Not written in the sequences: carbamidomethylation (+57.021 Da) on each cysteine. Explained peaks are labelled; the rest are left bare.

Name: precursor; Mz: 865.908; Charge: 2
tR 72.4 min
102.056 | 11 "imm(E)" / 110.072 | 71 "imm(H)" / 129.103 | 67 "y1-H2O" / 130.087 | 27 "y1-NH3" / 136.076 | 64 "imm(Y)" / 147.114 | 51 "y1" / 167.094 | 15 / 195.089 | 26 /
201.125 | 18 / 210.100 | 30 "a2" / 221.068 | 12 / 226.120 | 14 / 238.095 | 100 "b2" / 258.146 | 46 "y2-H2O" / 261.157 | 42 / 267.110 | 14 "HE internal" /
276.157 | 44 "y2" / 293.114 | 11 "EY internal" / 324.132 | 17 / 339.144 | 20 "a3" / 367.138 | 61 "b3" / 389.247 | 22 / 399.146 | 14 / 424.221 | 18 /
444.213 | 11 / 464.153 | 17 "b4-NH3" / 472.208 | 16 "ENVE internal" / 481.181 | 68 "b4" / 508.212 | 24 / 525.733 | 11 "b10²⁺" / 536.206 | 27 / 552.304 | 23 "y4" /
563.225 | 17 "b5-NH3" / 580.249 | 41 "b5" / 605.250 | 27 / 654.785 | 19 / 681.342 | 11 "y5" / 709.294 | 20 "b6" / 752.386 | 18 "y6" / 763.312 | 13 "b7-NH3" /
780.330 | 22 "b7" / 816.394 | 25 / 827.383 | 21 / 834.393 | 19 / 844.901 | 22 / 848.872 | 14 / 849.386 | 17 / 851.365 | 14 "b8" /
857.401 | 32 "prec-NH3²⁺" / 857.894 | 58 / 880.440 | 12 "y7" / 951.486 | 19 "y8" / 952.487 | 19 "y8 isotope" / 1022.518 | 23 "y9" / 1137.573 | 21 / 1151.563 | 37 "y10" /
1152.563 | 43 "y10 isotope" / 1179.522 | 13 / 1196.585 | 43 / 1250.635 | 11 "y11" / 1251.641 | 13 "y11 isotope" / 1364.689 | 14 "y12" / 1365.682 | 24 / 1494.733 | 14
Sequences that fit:
- (carb)-GHENVEAAQAEYIEK | 0.99
Formula: C73H111N21O28 | Theoretical neutral mass: 1729.7907 Da | Share of listed intensity explained: 65% | Measured neutral mass: 1729.801 Da

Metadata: Derived from Homo sapiens. Recorded for this sample: method: Q Exactive, LC-MS/MS. Proteolysis: trypsin. Fragmentation was carried out by HCD.